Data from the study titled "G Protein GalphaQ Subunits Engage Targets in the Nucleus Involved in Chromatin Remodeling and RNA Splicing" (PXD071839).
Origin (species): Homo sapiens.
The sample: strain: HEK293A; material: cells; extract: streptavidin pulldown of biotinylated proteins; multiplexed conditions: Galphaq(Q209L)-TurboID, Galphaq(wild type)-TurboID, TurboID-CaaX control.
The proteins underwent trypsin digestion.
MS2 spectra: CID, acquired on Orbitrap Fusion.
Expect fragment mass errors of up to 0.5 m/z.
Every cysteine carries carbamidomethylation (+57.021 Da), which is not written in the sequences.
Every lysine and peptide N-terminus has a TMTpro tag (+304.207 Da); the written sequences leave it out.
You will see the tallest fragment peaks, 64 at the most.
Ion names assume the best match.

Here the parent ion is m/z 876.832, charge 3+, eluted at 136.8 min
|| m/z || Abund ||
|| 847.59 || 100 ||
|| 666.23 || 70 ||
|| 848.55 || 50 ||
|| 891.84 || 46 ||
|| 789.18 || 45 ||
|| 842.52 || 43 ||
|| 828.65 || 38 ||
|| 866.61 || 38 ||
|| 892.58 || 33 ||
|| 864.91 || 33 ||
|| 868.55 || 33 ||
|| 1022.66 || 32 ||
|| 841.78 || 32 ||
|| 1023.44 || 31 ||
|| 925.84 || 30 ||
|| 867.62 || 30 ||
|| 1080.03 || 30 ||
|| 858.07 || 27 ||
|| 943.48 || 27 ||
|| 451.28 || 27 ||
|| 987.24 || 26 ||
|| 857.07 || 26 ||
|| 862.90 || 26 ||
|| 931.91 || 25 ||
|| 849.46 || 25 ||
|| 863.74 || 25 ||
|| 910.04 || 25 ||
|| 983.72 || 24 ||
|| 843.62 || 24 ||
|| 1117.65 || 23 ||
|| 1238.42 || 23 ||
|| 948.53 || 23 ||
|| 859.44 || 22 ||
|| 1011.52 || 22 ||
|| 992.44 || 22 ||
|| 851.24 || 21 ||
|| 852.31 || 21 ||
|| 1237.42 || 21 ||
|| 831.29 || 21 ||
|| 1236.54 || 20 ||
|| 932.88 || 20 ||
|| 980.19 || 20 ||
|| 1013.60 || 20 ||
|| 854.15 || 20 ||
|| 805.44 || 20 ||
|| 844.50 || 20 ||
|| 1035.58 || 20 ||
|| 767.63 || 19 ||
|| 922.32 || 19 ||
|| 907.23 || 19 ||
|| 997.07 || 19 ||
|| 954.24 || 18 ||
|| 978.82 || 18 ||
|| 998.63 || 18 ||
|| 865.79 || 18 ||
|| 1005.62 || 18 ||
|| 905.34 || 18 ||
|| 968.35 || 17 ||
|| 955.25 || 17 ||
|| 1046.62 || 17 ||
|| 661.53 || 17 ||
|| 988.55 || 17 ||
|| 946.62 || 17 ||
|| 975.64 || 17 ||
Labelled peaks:
  451.28 y(1)
  847.59 y(5)
  661.53 b(3)
  841.78 b(14)++ or y(14)++
  891.84 y(15)++ or b(15)++
  946.62 y(6) or b(6)
  848.55 y(5) 13C
ID: CVPSVVVGVVGMGHVPGIEK
Probability: 0.90
Formula: C105[13C]14H200N26[15N]4O31S2; Intensity explained: 17%; Taxon: Homo sapiens